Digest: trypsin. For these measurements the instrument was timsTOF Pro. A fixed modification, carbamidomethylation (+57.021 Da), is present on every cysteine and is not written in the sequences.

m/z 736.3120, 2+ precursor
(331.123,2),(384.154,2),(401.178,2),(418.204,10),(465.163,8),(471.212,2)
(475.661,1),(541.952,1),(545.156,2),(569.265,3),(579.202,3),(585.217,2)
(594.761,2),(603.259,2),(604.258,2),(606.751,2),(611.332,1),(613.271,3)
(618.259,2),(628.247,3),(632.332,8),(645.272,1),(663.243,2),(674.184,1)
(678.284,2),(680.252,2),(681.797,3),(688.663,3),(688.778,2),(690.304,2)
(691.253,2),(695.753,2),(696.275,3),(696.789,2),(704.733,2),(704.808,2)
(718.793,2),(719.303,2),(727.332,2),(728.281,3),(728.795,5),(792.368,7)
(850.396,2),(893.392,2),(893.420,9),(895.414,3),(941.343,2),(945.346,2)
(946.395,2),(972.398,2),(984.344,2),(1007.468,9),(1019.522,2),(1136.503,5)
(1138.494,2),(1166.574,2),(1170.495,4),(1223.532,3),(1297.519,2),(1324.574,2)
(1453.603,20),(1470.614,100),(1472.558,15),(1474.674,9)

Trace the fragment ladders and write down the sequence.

The precursor ion at m/z 736.3120 carries charge 2+, so its neutral mass is 1470.609 Da.

y series | from C-terminus | start H2O + H+ (19.018):
y 418.204: +399.186 = a gap that this step does not resolve
y 632.332: +214.128 = a gap that fits L/I + T (order open)
y 792.368: +160.036 = C(+57.02)
y 893.420: +101.052 = T
y 1007.468: +114.048 = N
y 1136.503: +129.035 = E
y 1223.532: +87.029 = S
y 1324.574: +101.042 = T
From the last y ion to the intact peptide (MH+): 147.04 = M(+15.99)

The b series goes from the N-terminus, and its starting value is a proton (1.007):
b 465.163: +464.156 = a gap that this step does not resolve
b 579.202: +114.039 = N
b 680.252: +101.050 = T
b 941.343: +261.091 = a gap that fits C(+57.02) + T, or M(+15.99) + N (order open)
b 1297.519: +356.176 = a gap that this step does not resolve
Final b -> MH+ less water: 156.09 = R

Joining the ladders at b 941.343 and y 632.332: 101.05 = T
Joining the ladders at b 941.343 and y 418.204: 113.08 = L/I
Joining the ladders at b 1297.519 and y 418.204: 243.10 = a gap that fits D + Q, or E + N, or G + W (order open)

Result: M(ox)TSENTCTL[243.10]R, incomplete where a mass is shown. L stands for leucine or isoleucine, which have the same mass.

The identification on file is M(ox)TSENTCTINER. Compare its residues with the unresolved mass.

The gap of 243.10 is NE, calculated 243.086.
Total: 1470.608 Da calculated, 1470.609 Da from the precursor.

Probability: 99%
Identified fragments: SEN internal 331.12, y3-NH3 401.18, y3 418.20, b4 465.16, b5 579.20, y10-H2O²⁺ 603.26, y5 632.33, b6 680.25, y6 792.37, y7 893.42, b8 941.34, y8 1007.47, y9 1136.50, y10 1223.53, b11 1297.52, y11 1324.57